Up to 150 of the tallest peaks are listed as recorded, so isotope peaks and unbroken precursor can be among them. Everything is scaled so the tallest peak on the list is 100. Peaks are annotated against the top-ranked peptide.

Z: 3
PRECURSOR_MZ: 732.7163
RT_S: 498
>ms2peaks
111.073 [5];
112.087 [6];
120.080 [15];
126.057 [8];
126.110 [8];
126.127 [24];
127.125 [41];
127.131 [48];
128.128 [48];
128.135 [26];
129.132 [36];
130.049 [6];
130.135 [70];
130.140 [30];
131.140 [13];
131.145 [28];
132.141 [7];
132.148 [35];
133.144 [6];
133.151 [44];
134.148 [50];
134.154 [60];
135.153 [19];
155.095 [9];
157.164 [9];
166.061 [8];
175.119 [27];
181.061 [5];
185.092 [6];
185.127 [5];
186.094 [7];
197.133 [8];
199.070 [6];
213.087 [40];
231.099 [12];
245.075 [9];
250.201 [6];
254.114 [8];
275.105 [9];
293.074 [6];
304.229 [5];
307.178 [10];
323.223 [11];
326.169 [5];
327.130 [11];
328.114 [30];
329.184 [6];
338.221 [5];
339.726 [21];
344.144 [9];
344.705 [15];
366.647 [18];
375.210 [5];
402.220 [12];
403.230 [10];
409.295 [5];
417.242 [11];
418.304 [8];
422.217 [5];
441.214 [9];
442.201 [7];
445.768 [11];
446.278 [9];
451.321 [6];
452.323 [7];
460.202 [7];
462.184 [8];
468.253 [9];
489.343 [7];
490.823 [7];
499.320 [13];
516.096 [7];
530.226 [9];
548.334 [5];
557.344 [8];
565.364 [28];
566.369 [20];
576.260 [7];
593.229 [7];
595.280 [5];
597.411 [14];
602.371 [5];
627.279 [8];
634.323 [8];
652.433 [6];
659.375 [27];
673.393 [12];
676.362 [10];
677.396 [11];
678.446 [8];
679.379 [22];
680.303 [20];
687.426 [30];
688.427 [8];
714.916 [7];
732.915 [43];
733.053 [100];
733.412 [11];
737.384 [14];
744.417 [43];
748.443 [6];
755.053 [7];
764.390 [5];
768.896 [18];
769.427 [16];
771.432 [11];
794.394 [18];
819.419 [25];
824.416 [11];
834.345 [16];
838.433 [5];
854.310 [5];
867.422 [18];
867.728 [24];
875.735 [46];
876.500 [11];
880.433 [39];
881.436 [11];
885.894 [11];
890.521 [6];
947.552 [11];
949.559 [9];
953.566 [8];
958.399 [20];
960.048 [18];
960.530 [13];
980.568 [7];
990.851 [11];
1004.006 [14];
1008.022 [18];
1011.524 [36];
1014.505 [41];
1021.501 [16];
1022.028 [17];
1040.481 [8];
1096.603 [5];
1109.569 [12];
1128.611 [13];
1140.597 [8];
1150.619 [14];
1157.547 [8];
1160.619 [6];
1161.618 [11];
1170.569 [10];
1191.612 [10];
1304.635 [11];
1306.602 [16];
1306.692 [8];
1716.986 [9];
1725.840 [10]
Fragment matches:
451.321,y1
565.364,y2
678.446,y3
339.726,y3++
890.521,y5
445.768,y5++
418.304,b1
737.384,b4
1191.612,b8
1306.602,b9
548.334,y2-NH3
1014.505,b7-CH4SO
126.127,reporter
127.125,reporter
127.131,reporter
128.128,reporter
128.135,reporter
129.132,reporter
130.135,reporter
130.140,reporter
131.140,reporter
131.145,reporter
132.141,reporter
132.148,reporter
133.144,reporter
133.151,reporter
134.148,reporter
134.154,reporter
135.153,reporter
566.369,y2 isotope
Proposed peptides:
  (tmtpro)-LM(ox)GDEPDLDPDINK(tmtpro)	90%
PTMs: a TMTpro tag on the N-terminus, oxidation on M2 and a TMTpro tag on K14
Formula: C82[13C]14H156N18[15N]4O33S
Calculated mass: 2195.1277 Da
Intensity explained: 34%
Bond coverage: 7 of 13
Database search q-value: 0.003
Stretches of unproven order: M2-D4, E5-L8, P10-D11

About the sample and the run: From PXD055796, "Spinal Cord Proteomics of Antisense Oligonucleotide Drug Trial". Species: Homo sapiens. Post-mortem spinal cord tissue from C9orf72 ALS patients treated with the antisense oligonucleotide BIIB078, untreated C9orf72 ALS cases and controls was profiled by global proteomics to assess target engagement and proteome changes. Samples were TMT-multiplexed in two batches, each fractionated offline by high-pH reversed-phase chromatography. Sample details: run type: fraction series; material: spinal cord tissue; extract: high-pH reversed-phase peptide fraction; fraction: 56. Proteins were cut into peptides with trypsin. Setup: Orbitrap Astral, HCD.